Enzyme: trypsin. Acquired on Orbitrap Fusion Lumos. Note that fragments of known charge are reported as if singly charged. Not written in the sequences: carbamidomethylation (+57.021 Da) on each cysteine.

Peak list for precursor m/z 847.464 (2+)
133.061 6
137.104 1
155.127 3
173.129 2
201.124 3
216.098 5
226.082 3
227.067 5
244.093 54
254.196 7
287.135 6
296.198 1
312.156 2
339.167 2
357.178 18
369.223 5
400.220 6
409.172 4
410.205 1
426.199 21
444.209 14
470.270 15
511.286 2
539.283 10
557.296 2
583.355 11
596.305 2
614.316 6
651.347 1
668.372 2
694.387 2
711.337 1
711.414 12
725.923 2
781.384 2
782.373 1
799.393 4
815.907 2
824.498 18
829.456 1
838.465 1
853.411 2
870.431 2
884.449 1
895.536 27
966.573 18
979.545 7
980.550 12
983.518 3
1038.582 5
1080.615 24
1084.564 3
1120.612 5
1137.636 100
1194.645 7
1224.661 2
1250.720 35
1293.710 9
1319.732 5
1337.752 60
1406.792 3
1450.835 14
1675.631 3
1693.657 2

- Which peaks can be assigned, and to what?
    155.127 y1 +K(+8.01)
  254.196 y2 +V
  369.223 y3 +D
  470.270 y4 +T
  583.355 y5 +I
  711.414 y6 +Q
  824.498 y7 +L
  895.536 y8 +A
  966.573 y9 +A
  1080.615 y10 +N
  1137.636 y11 +G
  1250.720 y12 +L
  1337.752 y13 +S
  1450.835 y14 +L
  725.923 y14(2+)
  244.093 b2 +DQ
  357.178 b3 +L
  444.209 b4 +S
  557.296 b5 +L
  614.316 b6 +G
  799.393 b8 +NA
  870.431 b9 +A
  983.518 b10 +L
  1224.661 b12 +QI
  694.387 y6-17
  1120.612 y11-17
  1319.732 y13-18
  226.082 b2-18
  227.067 b2-17
  339.167 b3-18
  426.199 b4-18
  539.283 b5-18
  596.305 b6-18
  711.337 b7-17
  781.384 b8-18
  782.373 b8-17
  853.411 b9-17
  216.098 a2
  838.465 precursor-18(2+)
  173.129 int. LS-28
  201.124 int. LS

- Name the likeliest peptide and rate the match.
  1. DQLSLGNAALQITDVK(+8.01) - confident

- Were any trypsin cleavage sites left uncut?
  Count: 0.